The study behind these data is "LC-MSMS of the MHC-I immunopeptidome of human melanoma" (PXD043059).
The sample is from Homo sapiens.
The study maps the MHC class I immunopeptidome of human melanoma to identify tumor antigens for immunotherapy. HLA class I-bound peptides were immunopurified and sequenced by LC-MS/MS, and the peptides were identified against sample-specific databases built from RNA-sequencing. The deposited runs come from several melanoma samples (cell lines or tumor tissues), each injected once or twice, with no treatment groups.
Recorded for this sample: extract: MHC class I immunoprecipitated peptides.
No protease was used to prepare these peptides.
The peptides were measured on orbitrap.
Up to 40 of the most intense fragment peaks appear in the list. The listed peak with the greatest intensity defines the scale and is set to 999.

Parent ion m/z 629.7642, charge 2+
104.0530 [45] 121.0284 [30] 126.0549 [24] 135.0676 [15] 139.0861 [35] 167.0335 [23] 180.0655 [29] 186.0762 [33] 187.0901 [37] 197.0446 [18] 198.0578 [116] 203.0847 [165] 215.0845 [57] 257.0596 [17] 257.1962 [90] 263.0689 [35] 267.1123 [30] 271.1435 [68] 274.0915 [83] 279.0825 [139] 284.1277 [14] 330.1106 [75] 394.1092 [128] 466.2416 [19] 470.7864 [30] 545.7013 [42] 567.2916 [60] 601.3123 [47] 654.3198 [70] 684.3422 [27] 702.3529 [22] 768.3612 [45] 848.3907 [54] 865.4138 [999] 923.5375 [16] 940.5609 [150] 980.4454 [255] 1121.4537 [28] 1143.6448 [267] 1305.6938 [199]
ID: M[+15.9949]MDPNSTQRY
Estimated probability: 0.55
Other candidates: MM[+15.9949]DPNSTQRY (0.40)
These differ only in where the modification sits.
Protein match: Exportin-5 (XPO5, Q9HAV4); Protein positions: 20-29; Organism: Homo sapiens; Observed mass: 1257.514 Da
Peak annotations, taking the likeliest candidate: 104.0530 = imm(M), 215.0845 = b2-64, 279.0825 = b2, 330.1106 = b3-64, 394.1092 = b3, 466.2416 = y3, 567.2916 = y4, 654.3198 = y5, 684.3422 = int. PNSTQR, 768.3612 = y6, 848.3907 = y7-17, 865.4138 = y7, 980.4454 = y8